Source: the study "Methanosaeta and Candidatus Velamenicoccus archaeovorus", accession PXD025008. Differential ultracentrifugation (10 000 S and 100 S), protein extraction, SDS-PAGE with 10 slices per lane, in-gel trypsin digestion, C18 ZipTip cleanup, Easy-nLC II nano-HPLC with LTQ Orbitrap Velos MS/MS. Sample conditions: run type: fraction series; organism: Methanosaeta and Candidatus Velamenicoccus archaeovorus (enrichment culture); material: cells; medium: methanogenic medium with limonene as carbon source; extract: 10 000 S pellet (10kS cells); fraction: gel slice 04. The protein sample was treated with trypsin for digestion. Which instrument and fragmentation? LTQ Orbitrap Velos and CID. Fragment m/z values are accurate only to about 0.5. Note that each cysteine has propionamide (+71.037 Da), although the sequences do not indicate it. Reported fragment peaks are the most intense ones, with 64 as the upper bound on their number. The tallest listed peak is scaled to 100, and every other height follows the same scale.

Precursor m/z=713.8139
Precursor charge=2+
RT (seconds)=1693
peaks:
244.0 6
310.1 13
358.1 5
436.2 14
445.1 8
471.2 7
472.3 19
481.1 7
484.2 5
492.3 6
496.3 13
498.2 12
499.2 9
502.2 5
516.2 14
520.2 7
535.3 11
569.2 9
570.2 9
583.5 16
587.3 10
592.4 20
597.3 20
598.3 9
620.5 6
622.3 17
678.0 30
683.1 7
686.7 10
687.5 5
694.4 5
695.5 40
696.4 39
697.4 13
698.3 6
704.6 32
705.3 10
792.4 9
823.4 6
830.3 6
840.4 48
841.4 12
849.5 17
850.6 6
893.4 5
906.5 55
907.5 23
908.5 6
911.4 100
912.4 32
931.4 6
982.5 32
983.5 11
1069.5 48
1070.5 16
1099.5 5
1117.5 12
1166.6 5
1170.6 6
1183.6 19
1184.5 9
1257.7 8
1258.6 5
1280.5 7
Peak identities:
- 310.1: y2
- 496.3: y4
- 597.3: y5
- 840.4: y7
- 911.4: y8
- 982.5: y9
- 1069.5: y10
- 535.3: y10(2+)
- 1183.6: y11
- 592.4: y11(2+)
- 244.0: b2
- 358.1: b3
- 445.1: b4
- 516.2: b5
- 587.3: b6
- 830.3: b8
- 931.4: b9
- 1117.5: b11
- 1280.5: b12
- 694.4: y6-18
- 823.4: y7-17
- 893.4: y8-18
- 1166.6: y11-17
- 583.5: y11-18(2+)
- 498.2: b5-18
- 569.2: b6-18
- 1099.5: b11-18
- 704.6: p-18(2+)
- 598.3: y5 M+1
- 841.4: y7 M+1
- 912.4: y8 M+1
- 983.5: y9 M+1
- 1070.5: y10 M+1
- 1184.5: y11 M+1
Ranking:
1. GWNSAAQDTGEYK: 99%
Formula: C61H87N17O23 | Calculated monoisotopic mass: 1425.6161 Da | Mass error: -2.0 ppm | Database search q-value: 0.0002 | Order not shown by the fragments: G1-W2, Q7-D8, G10-E11